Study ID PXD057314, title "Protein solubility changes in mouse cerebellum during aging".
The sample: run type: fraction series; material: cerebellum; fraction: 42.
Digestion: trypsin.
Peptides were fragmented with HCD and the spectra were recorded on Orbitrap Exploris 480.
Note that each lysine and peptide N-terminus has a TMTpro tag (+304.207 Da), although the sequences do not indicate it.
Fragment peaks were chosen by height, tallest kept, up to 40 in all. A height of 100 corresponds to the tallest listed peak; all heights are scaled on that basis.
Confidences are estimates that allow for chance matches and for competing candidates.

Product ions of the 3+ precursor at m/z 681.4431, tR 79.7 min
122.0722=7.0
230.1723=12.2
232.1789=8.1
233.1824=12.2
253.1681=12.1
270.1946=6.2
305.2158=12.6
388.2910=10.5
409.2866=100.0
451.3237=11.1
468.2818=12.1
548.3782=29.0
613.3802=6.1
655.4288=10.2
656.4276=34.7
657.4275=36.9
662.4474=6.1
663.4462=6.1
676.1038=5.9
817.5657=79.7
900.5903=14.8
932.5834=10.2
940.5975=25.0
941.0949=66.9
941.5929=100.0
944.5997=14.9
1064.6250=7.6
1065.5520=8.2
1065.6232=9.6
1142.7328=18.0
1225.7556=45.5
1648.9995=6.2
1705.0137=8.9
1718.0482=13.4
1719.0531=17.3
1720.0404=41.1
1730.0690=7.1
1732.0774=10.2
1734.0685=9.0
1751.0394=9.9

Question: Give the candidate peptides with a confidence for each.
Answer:
#1 YKPLDLRPK (confidence 0.99)

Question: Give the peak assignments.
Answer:
- 305.2158: cleaved tag
- 409.2866: y4^2+
- 451.3237: y1
- 468.2818: b1
- 548.3782: y2
- 613.3802: b5^2+
- 817.5657: y4
- 900.5903: b2
- 1142.7328: y7
- 1225.7556: b5